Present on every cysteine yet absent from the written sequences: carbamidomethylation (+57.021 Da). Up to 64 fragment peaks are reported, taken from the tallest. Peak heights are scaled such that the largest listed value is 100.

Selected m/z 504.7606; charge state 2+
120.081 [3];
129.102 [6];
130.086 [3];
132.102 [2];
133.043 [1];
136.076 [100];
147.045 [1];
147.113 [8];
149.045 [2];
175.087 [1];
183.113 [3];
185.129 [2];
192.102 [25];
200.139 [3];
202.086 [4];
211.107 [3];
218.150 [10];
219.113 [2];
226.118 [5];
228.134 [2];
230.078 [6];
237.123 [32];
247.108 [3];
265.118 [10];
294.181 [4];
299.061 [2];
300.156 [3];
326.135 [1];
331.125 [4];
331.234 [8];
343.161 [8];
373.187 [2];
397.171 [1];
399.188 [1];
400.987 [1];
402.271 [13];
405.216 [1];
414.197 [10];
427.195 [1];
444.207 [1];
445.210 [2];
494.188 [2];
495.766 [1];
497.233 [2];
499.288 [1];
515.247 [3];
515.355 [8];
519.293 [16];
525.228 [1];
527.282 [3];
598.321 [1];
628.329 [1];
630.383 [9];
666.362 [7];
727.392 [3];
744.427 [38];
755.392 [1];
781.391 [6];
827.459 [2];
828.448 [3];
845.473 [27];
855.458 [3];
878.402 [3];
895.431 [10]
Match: INDFPQFK
Confidence in the match: 99%
Runners-up: none
PTMs: none
Monoisotopic mass: 1007.5076 Da
Precursor mass error: -1.0 ppm
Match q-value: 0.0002
Source protein: DNA, SC005 (AO090005001384, Q2UQ56)
Position in protein: 81-88
Organism: Aspergillus oryzae
Precursor neutral mass: 1007.507 Da
Order taken from the database: P5-Q6
Annotated peaks:
120.081 [3] <Imm-F>;
129.102 [6] <y1-H2O+>;
130.086 [3] <y1-NH3+>;
132.102 [2] <none>;
133.043 [1] <none>;
136.076 [100] <none>;
147.045 [1] <none>;
147.113 [8] <y1+>;
149.045 [2] <none>;
175.087 [1] <none>;
183.113 [3] <none>;
185.129 [2] <none>;
192.102 [25] <none>;
200.139 [3] <a2+>;
202.086 [4] <none>;
211.107 [3] <b2-NH3+>;
218.150 [10] <none>;
219.113 [2] <none>;
226.118 [5] <none>;
228.134 [2] <b2+>;
230.078 [6] <none>;
237.123 [32] <none>;
247.108 [3] <none>;
265.118 [10] <none>;
294.181 [4] <y2+>;
299.061 [2] <none>;
300.156 [3] <none>;
326.135 [1] <b3-NH3+>;
331.125 [4] <none>;
331.234 [8] <none>;
343.161 [8] <b3+>;
373.187 [2] <none>;
397.171 [1] <none>;
399.188 [1] <none>;
400.987 [1] <none>;
402.271 [13] <none>;
405.216 [1] <y3-NH3+>;
414.197 [10] <none>;
427.195 [1] <none>;
444.207 [1] <none>;
445.210 [2] <none>;
494.188 [2] <none>;
495.766 [1] <none>;
497.233 [2] <none>;
499.288 [1] <none>;
515.247 [3] <none>;
515.355 [8] <none>;
519.293 [16] <y4+>;
525.228 [1] <none>;
527.282 [3] <none>;
598.321 [1] <none>;
628.329 [1] <none>;
630.383 [9] <none>;
666.362 [7] <y5+>;
727.392 [3] <none>;
744.427 [38] <none>;
755.392 [1] <none>;
781.391 [6] <y6+>;
827.459 [2] <none>;
828.448 [3] <none>;
845.473 [27] <none>;
855.458 [3] <none>;
878.402 [3] <y7-NH3+>;
895.431 [10] <y7+>

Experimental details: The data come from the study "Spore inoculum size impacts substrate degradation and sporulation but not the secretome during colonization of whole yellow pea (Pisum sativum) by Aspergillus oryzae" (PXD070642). The study covers Lathyrus oleraceus and Aspergillus oryzae RIB40. The sample: material: aqueous extract of colonized pea; time: 7 days; medium: whole yellow pea (solid-state fermentation). Digestion enzyme: trypsin. Measurements were performed with Orbitrap Exploris 480 as the instrument.